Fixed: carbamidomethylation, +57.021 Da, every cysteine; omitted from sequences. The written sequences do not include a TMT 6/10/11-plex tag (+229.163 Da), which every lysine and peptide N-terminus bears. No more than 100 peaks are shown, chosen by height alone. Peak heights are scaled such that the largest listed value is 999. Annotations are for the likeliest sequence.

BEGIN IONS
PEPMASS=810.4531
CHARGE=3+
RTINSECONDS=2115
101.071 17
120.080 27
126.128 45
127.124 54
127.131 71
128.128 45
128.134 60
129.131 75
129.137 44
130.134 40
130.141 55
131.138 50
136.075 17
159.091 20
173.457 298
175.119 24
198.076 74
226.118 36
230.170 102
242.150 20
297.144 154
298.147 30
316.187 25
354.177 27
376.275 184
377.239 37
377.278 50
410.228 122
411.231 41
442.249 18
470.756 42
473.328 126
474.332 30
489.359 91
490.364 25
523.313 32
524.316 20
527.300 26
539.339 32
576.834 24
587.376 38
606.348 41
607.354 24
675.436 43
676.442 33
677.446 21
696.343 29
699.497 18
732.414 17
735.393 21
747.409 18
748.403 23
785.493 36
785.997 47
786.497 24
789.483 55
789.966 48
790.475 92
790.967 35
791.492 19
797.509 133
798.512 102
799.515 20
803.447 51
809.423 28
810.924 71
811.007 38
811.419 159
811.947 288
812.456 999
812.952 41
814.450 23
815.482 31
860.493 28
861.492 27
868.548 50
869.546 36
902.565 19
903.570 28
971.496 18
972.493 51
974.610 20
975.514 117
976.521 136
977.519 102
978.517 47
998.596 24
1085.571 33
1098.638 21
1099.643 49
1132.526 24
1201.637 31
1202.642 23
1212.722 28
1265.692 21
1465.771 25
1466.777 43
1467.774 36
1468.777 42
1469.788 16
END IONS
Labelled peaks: y1 +K = 376.275, y2 +I = 489.359, y3 +W = 675.436, y4 +N = 789.483, y5 +L = 902.565, b1 +F = 377.239, b3 +PL = 587.376, b4 +C = 747.409, b5 +I = 860.493, b6 +D = 975.514, imm(Q) = 101.071, imm(F) = 120.080, imm(W) = 159.091, cleaved tag = 230.170, reporter ion = 126.128, reporter ion = 127.124, reporter ion = 127.131, reporter ion = 128.128, reporter ion = 128.134, reporter ion = 129.131, reporter ion = 129.137, reporter ion = 130.134, reporter ion = 130.141, reporter ion = 131.138, y1 iso1 = 377.278, y2 iso1 = 490.364, y3 iso1 = 676.442, y3 iso2 = 677.446, b5 iso1 = 861.492, b6 iso1 = 976.521, b6 iso2 = 977.519, b6 iso3 = 978.517
Peptide call: FPLCIDPQQQALNWIK (prob. 99%)
Chemical formula: C107[13C]8H179N25[15N]2O28S
Calculated monoisotopic mass: 2428.3343 Da
Precursor error: +1.3 ppm
Backbone bonds with an ion: 10 of 15
Organism: Homo sapiens
Stretches of unproven order: P2-L3, P7-A11

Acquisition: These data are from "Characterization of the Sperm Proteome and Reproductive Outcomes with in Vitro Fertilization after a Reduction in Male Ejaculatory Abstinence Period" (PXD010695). Sample species: Homo sapiens. The sample was digested using trypsin. The instrument was Orbitrap Fusion, and the fragmentation method was HCD.